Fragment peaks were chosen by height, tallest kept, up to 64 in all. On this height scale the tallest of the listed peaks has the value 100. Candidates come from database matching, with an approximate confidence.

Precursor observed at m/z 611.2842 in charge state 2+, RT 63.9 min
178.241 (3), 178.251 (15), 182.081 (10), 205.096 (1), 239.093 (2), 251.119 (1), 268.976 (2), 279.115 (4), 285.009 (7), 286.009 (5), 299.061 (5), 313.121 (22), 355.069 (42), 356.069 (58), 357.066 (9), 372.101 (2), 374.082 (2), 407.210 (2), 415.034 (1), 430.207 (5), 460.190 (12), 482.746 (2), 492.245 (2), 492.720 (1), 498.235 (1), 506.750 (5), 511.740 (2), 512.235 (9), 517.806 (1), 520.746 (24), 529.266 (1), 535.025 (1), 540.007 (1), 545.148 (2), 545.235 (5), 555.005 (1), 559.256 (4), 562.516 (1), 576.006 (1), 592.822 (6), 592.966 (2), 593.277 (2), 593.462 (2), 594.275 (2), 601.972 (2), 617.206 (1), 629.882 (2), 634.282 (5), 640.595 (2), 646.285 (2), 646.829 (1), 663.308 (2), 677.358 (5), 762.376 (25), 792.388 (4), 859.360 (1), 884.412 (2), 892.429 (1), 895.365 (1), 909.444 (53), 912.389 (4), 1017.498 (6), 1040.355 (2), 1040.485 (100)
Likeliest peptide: KSFEGNVFMY (prob. 0.99)
Modified residues: none
Formula: C57H80N12O16S
Cleavages seen: 6 of 9
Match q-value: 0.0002
Source protein: Cell cycle control protein 50A (TMEM30A, Q9NV96)
Precursor neutral mass: 1220.554 Da
Fragment matches: 182.081 y1+, 251.119 int. FM-CO, 279.115 int. FM, 313.121 y2+, 460.190 y3+, 492.245 b4+, 511.740 b9-H2O++, 512.235 b9-NH3++, 520.746 b9++, 559.256 y4+, 646.285 b6-NH3+, 663.308 b6+, 762.376 b7+, 859.360 y7+, 909.444 b8+, 1040.485 b9+

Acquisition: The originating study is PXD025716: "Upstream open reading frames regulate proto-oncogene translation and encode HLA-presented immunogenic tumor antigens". The analysed material came from Homo sapiens. Sample details: material: CD34-enriched hematopoietic progenitor cells from mobilized blood; clinical group: benign (no hematological malignancy); extract: HLA class I peptides (W6/32 immunoaffinity); method: nano-LC-MS/MS, Orbitrap Fusion Lumos, CID, positive. Peptides analyzed as is, no protease digest. Ions fragmented via CID.